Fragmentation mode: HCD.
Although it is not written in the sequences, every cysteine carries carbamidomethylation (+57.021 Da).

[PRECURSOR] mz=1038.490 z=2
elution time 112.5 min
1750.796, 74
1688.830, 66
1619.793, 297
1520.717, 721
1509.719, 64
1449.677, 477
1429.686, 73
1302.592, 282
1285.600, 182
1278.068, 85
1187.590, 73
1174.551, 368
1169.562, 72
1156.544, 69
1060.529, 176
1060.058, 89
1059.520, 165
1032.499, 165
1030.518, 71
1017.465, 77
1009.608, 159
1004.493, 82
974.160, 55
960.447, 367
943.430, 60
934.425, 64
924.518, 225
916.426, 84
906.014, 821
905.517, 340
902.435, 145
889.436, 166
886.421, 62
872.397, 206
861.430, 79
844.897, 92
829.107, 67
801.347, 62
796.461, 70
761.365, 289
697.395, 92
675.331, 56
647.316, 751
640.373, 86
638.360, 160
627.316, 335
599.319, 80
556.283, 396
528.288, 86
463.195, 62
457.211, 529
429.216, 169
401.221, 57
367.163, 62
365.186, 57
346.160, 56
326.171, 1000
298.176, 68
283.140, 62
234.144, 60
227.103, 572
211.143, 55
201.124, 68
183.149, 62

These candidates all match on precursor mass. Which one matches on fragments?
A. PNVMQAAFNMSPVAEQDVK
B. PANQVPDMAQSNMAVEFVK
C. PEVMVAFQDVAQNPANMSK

(C)
The b and y ions that match come to 0 for A, 1 for B and 22 for C.

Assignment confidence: strong, 90%
Marked peaks: 234.14 -> y2, 365.19 -> y3, 647.32 -> y6, 761.37 -> y7, 889.44 -> y8, 960.45 -> y9, 1059.52 -> y10, 1174.55 -> y11, 1302.59 -> y12, 1449.68 -> y13, 1520.72 -> y14, 1619.79 -> y15, 1750.80 -> y16, 227.10 -> b2, 326.17 -> b3, 457.21 -> b4, 556.28 -> b5, 627.32 -> b6, 902.44 -> b8, 1017.47 -> b9, 1187.59 -> b11, 1429.69 -> b13, 872.40 -> y8-NH3, 943.43 -> y9-NH3, 1156.54 -> y11-H2O, 1285.60 -> y12-NH3, 1169.56 -> b11-H2O, 1509.72 -> b14-NH3, 298.18 -> a3, 429.22 -> a4, 528.29 -> a5, 599.32 -> a6, 283.14 -> NPA internal, 401.22 -> VMVA internal, 1060.53 -> y10 isotope